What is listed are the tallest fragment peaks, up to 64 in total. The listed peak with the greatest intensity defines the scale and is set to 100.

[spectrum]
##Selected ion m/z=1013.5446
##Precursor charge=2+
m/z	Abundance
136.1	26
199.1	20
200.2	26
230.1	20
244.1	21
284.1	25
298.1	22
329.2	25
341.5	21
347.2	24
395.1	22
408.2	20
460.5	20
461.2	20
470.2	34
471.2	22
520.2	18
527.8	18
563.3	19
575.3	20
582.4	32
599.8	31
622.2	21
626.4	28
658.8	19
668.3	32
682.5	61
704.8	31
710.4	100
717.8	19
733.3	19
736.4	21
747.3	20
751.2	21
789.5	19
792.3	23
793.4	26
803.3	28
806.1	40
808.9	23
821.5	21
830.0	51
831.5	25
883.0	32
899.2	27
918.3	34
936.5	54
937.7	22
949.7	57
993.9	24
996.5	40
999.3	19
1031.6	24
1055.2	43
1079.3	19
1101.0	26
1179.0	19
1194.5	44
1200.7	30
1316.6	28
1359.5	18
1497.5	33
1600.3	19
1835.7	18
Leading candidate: RQLQAIPELDSTVEVEAK
Assignment confidence: 0.90
Share of listed intensity explained: 31%; Cleavages seen: 6 of 17; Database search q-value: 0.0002; Residues whose order the peaks leave open: R1-Q4, A5-I6, P7-E8, L9-S11, T12-V13, E14-V15, E16-K18
Annotation: y2-H2O = 200.2 | y3-H2O = 329.2 | y3 = 347.2 | y5 = 575.3 | b11++ = 626.4 | y12++ = 658.8 | a6 = 682.5 | b6 = 710.4 | y14++ = 751.2 | b7-H2O = 789.5 | y15-H2O++ = 806.1 | b8-H2O = 918.3 | b8 = 936.5 | b8 iso1 = 937.7 | b9-H2O = 1031.6 | y12 = 1316.6

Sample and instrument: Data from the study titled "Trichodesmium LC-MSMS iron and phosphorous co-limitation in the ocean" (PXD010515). The origin of the sample is Trichodesmium erythraeum IMS101. Sample details: strain: IMS101. Protein cleavage by trypsin. Mass spectrometer: Orbitrap Fusion. Fragments were measured at unit resolution, so match them within 0.5 m/z.